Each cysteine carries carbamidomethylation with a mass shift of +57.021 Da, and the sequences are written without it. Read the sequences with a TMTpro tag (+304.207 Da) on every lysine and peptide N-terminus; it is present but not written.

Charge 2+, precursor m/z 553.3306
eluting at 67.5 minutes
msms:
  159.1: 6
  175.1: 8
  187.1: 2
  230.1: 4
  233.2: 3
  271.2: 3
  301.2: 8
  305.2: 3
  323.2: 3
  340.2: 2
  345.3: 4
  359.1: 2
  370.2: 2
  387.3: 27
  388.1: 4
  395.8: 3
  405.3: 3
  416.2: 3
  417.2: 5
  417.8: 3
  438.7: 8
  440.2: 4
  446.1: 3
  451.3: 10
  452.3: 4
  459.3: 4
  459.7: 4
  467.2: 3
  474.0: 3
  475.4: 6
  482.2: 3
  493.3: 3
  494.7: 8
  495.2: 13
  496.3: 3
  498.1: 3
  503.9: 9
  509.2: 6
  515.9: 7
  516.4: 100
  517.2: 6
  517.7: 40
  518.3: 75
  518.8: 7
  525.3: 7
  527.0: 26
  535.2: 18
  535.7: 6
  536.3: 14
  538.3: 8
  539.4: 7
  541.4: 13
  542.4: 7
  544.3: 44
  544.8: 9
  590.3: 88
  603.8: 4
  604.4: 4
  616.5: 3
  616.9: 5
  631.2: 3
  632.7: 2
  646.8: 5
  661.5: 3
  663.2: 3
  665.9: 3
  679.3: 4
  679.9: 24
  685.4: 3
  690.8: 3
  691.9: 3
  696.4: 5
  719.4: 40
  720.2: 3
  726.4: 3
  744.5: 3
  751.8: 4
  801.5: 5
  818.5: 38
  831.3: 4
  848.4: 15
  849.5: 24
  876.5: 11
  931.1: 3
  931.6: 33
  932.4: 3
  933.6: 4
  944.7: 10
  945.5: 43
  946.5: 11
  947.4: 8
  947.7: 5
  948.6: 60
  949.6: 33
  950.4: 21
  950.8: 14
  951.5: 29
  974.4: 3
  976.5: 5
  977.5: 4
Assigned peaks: 175.1 [y1]; 271.2 [y2-NH3]; 370.2 [y3-NH3]; 387.3 [y3]; 388.1 [y3 isotope]; 475.4 [b2]; 516.4 [y4]; 517.2 [y4 isotope]; 544.3 [prec-H2O 2+]; 590.3 [b3]; 719.4 [b4]; 720.2 [b4 isotope]; 744.5 [y6]; 818.5 [b5]; 931.6 [b6]
Candidate peptides:
1. GLDEVLR - 99%
PTMs: only the fixed ones; Theoretical neutral mass: 1104.6464 Da; Matched intensity: 34%; Cleavages seen: 6 of 6; Measured neutral mass: 1104.647 Da

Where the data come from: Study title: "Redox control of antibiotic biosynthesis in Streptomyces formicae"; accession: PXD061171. The sample under study is from Streptomyces formicae. Sample conditions: material: whole-cell biomass; medium: SFM agar; time: 5 days growth. The digesting enzyme was trypsin. The instrument in this experiment was Orbitrap Eclipse; ions were fragmented by CID. Fragment masses are of low resolution, good to about 0.5 m/z.